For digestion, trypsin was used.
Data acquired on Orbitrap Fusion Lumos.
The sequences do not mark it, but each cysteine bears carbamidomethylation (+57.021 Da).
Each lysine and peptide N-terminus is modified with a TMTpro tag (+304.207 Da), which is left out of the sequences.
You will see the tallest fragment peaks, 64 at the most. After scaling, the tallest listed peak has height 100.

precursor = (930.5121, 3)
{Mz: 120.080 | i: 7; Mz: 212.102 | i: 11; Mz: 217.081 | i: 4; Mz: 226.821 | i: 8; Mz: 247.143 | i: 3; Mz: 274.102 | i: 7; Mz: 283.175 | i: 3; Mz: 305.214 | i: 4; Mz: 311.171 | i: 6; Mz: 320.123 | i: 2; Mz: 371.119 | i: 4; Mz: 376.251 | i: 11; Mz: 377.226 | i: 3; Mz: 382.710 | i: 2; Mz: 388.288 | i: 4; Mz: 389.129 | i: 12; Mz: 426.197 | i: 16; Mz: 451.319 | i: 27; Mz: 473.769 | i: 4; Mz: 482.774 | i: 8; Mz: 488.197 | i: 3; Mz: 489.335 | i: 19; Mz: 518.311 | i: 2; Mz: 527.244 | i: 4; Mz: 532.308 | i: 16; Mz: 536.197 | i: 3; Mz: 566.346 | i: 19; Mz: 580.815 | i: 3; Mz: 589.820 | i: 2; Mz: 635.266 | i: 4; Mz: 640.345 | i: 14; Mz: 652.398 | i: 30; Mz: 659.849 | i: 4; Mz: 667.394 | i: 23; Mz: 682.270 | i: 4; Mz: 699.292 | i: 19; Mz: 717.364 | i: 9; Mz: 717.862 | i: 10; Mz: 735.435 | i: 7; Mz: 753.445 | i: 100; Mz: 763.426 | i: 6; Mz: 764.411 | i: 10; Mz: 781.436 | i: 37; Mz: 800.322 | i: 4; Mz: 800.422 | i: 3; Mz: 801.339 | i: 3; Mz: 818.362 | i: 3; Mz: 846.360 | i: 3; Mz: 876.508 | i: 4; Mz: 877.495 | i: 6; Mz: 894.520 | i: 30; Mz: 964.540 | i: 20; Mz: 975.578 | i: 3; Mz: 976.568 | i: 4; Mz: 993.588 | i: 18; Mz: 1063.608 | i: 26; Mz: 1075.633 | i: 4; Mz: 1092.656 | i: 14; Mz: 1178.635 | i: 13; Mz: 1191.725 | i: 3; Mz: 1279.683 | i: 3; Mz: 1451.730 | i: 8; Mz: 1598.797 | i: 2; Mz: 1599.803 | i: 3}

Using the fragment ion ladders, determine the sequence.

The uncharged mass of the precursor at m/z 930.5121 (3+) is 2788.514 Da.

Series: y; read from: C-terminus; start: water plus a proton (19.018):
y1 451.319: +432.301 = K(+304.21)
y2 566.346: +115.027 = D
y3 667.394: +101.048 = T
y4 781.436: +114.042 = N
y5 894.520: +113.084 = L/I
y6 993.588: +99.068 = V
y7 1092.656: +99.068 = V
y8 1191.725: +99.069 = V
Subtract the last y ion from the whole peptide (MH+): 1597.80 = a stretch that the mass alone does not identify

b ions: N-terminus first, starting mass one proton (1.007):
b1 376.251: +375.244 = A with the terminal +304.21
b2 489.335: +113.084 = L/I
b3 652.398: +163.063 = Y
b4 753.445: +101.047 = T
b6 964.540: +211.095 = a gap consistent with N + P
b7 1063.608: +99.068 = V
b8 1178.635: +115.027 = D
b9 1279.683: +101.048 = T
b11 1451.730: +172.047 = a gap consistent with D + G
b12 1598.797: +147.067 = F

From these steps alone: ALYT[211.095 Da]VDT[172.047 Da]FVVVLNTDK. L = Leu or Ile.

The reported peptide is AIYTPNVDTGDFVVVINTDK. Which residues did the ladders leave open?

- PN: calculated 211.096, observed 211.095
- GD: calculated 172.048, observed 172.047
The whole peptide comes to 2788.514 Da, against 2788.514 measured.

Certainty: confident, 99%
Assigned peaks:
immonium F: 120.080
PN internal: 212.102
DT internal: 217.081
FV internal: 247.143
DTG internal: 274.102
whole tag: 305.214
PNV internal: 311.171
GDF internal: 320.123
b1: 376.251
y4-NH3++: 382.710
DTGD internal: 389.129
PNVD internal: 426.197
y1: 451.319
b2: 489.335
PNVDT internal: 527.244
y2: 566.346
b3: 652.398
y3: 667.394
b4-H2O: 735.435
b4: 753.445
y4-H2O: 763.426
y4-NH3: 764.411
y4: 781.436
y5-H2O: 876.508
y5-NH3: 877.495
y5: 894.520
b6: 964.540
y6-H2O: 975.578
y6-NH3: 976.568
y6: 993.588
b7: 1063.608
y7-NH3: 1075.633
y7: 1092.656
b8: 1178.635
y8: 1191.725
b9: 1279.683
b11: 1451.730
b12: 1598.797
b12 M+1: 1599.803